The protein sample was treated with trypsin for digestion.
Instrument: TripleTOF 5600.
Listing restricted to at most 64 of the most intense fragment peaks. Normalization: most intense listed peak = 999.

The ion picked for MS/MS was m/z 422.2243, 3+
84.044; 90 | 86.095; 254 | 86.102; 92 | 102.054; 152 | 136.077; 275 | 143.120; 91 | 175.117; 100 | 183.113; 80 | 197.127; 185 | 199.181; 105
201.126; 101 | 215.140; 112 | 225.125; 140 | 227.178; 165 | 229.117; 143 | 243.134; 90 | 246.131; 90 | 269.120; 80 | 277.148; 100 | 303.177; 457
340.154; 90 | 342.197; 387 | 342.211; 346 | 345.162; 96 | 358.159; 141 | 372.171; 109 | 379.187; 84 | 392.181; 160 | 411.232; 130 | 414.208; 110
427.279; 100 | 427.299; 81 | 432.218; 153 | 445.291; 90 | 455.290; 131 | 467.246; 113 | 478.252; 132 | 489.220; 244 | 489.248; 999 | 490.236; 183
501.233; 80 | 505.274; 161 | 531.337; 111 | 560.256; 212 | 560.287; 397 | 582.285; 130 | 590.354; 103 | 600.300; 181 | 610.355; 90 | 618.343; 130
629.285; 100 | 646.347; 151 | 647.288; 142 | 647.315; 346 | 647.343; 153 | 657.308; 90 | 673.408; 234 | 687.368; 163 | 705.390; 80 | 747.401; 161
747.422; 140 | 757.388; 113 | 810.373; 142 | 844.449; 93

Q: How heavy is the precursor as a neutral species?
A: By the relation M = (m/z − 1.00728) × 3, M is 1263.651 Da.

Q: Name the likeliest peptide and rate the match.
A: LLDLYSAGEQR
Posterior probability: 99%

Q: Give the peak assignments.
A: [(84.044, "immonium E-H2O"), (86.095, "immonium L/I"), (102.054, "immonium E"), (136.077, "immonium Y"), (175.117, "y1"), (199.181, "a2"), (201.126, "LD-CO internal"), (227.178, "b2"), (229.117, "LD internal"), (303.177, "y2"), (342.197, "b3"), (392.181, "DLY internal"), (414.208, "y3-H2O"), (432.218, "y3"), (455.290, "b4"), (489.248, "y4"), (560.287, "y5"), (590.354, "a5"), (618.343, "b5"), (647.315, "y6"), (687.368, "b6-H2O"), (705.390, "b6"), (810.373, "y7")]

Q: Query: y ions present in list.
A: y1, y2, y3, y4, y5, y6 and y7.

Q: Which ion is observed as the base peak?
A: That peak, m/z 489.248, is y4: the last 4 residues (GEQR), charge 1+.

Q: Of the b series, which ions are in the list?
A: b2, b3, b4, b5 and b6.

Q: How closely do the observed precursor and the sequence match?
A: With a calculated m/z of 422.2226, the error comes to +4.1 ppm.